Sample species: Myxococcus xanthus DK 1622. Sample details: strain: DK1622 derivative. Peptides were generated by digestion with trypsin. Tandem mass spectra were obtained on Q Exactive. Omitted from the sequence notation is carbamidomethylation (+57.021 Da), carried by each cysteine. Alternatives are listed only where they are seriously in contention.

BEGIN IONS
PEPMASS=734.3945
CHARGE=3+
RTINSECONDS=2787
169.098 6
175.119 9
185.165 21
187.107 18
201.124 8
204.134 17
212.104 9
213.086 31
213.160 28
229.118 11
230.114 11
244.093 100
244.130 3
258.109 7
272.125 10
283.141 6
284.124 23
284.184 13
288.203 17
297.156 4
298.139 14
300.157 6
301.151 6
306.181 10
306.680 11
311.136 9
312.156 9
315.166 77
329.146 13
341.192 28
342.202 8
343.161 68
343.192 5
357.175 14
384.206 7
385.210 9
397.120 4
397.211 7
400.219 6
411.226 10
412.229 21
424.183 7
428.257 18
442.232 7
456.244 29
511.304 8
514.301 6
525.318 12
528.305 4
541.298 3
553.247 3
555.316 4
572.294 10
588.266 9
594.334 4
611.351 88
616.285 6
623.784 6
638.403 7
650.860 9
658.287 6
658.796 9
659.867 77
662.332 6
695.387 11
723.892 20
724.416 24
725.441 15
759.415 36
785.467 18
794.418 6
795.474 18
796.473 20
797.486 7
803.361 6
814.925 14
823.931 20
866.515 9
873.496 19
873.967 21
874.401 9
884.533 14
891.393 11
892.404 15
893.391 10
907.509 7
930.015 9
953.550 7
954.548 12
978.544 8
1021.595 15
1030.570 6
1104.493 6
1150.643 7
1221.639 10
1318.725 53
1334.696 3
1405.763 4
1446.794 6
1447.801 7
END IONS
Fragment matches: [(244.09, "b3"), (611.35, "y11++"), (659.87, "y12++"), (315.17, "a4"), (343.16, "b4"), (1318.73, "y12"), (759.42, "y15++"), (456.24, "b5"), (213.16, "int(VI)"), (341.19, "y3"), (412.23, "y4"), (185.17, "int(VI-CO)"), (823.93, "y16++"), (723.89, "y14++"), (187.11, "y2-NH3"), (785.47, "y7"), (204.13, "y2"), (1021.60, "y9"), (884.53, "y8"), (814.93, "y16-H2O++"), (298.14, "int(PAE)"), (357.18, "int(VEAG)"), (329.15, "int(EAGA)"), (525.32, "y5"), (229.12, "int(VE)"), (695.39, "y13++"), (272.13, "int(GDV)"), (385.21, "int(GDVI)"), (650.86, "y12-H2O++"), (930.02, "y18++"), (342.20, "int(IVE)"), (201.12, "int(VE-CO)"), (511.30, "y9++"), (1447.80, "y14 iso1"), (258.11, "int(EAG)"), (638.40, "y6"), (1150.64, "y10"), (169.10, "int(AP)"), (1446.79, "y14"), (300.16, "int(VEA)"), (555.32, "b6"), (297.16, "int(AGAP)")]
Putative peptide: AGDVIVEAGAPAEHVFLLAHGK
Assignment confidence: confident, 99%
Other contenders: nothing close
Modifications: none | Calculated mass: 2200.1641 Da | Share of listed intensity explained: 63% | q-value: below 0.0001 | Protein match: Cyclic nucleotide-binding domain protein (MXAN_6249, Q1CYZ5) | Protein positions: 117-138 | Organism: Myxococcus xanthus
Probably co-isolated: FVHFDSSAPDAASAALPPELR, charge 3, m/z 733.37; its peaks: y1 175.12, y2 288.20, b3 384.21, y4 514.30, y7 795.47, y8 866.52